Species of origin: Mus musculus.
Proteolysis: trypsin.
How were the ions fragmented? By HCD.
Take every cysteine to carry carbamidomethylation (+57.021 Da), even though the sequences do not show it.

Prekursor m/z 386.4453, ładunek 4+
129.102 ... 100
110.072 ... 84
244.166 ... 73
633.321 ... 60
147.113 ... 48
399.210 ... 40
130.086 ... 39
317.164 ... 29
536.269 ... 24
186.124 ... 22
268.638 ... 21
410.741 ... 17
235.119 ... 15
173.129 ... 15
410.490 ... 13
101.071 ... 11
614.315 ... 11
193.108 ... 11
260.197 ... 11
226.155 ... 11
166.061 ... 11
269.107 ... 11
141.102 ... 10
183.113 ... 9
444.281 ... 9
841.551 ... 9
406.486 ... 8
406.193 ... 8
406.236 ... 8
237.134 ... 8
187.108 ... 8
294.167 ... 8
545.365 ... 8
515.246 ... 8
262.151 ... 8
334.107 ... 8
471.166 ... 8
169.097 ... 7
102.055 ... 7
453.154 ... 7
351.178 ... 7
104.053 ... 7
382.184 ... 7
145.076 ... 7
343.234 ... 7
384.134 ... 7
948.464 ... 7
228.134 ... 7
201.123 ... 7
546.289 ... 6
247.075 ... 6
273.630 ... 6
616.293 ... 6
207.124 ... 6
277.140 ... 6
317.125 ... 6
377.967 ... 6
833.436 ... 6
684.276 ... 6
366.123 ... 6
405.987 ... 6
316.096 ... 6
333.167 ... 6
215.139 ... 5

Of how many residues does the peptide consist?
Residues: 13.

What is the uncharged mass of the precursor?
With 1.00728 as the proton mass, (m/z − 1.00728) × 4 = 1541.752 Da.

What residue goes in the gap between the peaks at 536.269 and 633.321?
A difference of 97.052 is observed; it matches proline (P), residue mass 97.053.

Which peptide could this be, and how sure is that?
LNVHMDSIPHHRS
P(correct): 99%

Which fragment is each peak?
M immonium = 104.053; H immonium = 110.072; b2 = 228.134; y2 = 262.151; y4^2+ = 268.638; MDS-18 internal = 316.096; y5^2+ = 317.164; MDS internal = 334.107; NVH internal = 351.178; HMD internal = 384.134; y3 = 399.210; y10^3+ = 406.193; HMDS internal = 471.166; y4 = 536.269; y5-17 = 616.293; y5 = 633.321; y7 = 833.436; y8 = 948.464

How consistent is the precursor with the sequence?
The calculated value is m/z 386.4453, and the resulting error is 0.0 ppm.